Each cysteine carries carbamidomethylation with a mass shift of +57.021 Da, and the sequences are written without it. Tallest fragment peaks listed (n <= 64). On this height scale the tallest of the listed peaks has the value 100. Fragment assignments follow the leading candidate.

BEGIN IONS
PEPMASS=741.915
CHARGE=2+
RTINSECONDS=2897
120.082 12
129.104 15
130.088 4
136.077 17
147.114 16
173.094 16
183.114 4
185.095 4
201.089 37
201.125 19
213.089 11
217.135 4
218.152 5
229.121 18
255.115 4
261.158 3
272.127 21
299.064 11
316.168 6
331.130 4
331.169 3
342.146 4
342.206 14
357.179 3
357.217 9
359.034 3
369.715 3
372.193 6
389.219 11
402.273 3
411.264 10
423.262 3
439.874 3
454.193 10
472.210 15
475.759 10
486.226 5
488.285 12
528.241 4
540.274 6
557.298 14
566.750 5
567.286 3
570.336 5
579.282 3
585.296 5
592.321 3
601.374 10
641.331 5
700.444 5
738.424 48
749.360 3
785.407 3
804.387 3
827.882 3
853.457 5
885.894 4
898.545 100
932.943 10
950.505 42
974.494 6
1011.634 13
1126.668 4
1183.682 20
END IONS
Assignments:
147.11	y1
261.16	y2
389.22	y3
488.29	y4
601.37	y5
700.44	y6
898.55	y8
1011.63	y9
1126.67	y10
1183.68	y11
201.09	b2
357.18	b4
472.21	b5
585.30	b6
129.10	y1-H2O
130.09	y1-NH3
372.19	y3-NH3
454.19	b5-H2O
567.29	b6-H2O
173.09	a2
557.30	a6
183.11	int TV-H2O
201.13	int TV
229.12	int EV
272.13	int VGD
411.26	int IPTV
Best hit: AEVGDIPTVLVQNK 0.99
Modifications: none | Theoretical neutral mass: 1481.8090 Da | Matched intensity: 57% | Cleavages seen: 11 of 13

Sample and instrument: Species sampled: Homo sapiens. Spectra were acquired by HCD fragmentation.